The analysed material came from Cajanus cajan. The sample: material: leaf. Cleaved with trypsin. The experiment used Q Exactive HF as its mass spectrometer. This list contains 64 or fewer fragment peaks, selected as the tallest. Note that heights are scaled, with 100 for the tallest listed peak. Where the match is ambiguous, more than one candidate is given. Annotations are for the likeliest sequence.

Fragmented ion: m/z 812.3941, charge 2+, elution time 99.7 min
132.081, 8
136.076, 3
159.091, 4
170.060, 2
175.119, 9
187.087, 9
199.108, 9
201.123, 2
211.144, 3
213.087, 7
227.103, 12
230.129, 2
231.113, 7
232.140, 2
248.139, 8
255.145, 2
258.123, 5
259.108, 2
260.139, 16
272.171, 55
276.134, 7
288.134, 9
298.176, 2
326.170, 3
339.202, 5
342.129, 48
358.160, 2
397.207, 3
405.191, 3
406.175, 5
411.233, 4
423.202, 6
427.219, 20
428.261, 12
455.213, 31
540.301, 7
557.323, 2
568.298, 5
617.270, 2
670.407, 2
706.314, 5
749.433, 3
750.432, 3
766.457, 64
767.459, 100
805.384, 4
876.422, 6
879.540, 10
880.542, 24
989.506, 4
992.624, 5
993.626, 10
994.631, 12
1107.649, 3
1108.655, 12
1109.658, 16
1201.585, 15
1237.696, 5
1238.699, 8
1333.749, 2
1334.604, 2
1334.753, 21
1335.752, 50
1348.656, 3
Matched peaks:
175.119	y1
272.171	y2
706.314	y6
805.384	y7
876.422	y8
989.506	y9
1201.585	y11
1348.656	y12
276.134	b2
423.202	b3
255.145	y2-17
258.123	b2-18
259.108	b2-17
405.191	b3-18
406.175	b3-17
617.270	b5-18
1334.604	b12-18
248.139	a2
Putative peptide: QFFPDIAVGFDDPR - near certain
Chemical formula: C76H106N18O22
Calculated mass: 1622.7729 Da
Error: +0.5 ppm
Matched intensity: 19%
Bond coverage: 8 of 13
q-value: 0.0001
Source protein: spermidine synthase (KK1_012456, A0A151TGK5)
Protein positions: 154-167
Taxon: Cajanus cajan
Observed mass: 1622.774 Da
Order not shown by the fragments: Q1-F2, P4-D5, G9-D12
Likely also present: TWPEDIIPLQPVGR/2 at m/z 810.94, with y2 232.140, b2 288.134, y4 428.261, y7 766.457, y8 879.540, y9 992.624, y10 1107.649, y12 1333.749